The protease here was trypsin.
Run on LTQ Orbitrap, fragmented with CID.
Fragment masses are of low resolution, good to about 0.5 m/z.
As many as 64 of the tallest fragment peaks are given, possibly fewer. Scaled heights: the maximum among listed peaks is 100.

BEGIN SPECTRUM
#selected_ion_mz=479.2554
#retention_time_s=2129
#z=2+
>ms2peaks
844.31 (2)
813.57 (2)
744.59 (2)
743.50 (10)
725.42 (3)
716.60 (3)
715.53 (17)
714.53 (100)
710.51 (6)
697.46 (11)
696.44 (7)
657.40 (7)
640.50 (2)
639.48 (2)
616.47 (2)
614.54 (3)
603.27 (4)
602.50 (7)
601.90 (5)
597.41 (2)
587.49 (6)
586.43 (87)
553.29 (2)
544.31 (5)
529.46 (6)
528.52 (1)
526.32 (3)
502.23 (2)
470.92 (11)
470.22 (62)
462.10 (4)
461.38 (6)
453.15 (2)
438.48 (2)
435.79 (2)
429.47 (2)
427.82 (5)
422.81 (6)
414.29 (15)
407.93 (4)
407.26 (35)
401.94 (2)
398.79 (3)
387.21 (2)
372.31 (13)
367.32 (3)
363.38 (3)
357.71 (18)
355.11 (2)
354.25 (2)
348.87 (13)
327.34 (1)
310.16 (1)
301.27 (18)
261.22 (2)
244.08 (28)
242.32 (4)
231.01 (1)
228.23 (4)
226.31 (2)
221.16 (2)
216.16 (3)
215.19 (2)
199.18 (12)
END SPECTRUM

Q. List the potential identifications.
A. SGVQGDIGPK
Confidence in the match: 99%

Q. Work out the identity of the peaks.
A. 216.16: a(3), 244.08: b(3) or y(2), 301.27: y(3), 348.87: y(7)-H2O(2+), 354.25: b(4)-H2O, 357.71: y(7)(2+), 372.31: b(4), 407.26: y(8)(2+), 414.29: y(4), 470.22: p-H2O(2+), 526.32: b(6)-H2O, 529.46: y(5), 544.31: b(6), 586.43: y(6), 587.49: y(6) M+1, 657.40: b(7), 697.46: b(8)-NH3 or y(7)-NH3, 714.53: y(7), 715.53: y(7) M+1

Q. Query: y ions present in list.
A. y3, y4, y5, y6, y7 and y8.

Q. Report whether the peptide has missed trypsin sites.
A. It has none.

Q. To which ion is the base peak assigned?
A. At m/z 714.53 the ion is y(7), which denotes the last 7 residues (QGDIGPK), charge 1+.

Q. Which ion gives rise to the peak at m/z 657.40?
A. The annotation at m/z 657.40 is b(7), which stands for the first 7 residues (SGVQGDI), charge 1+.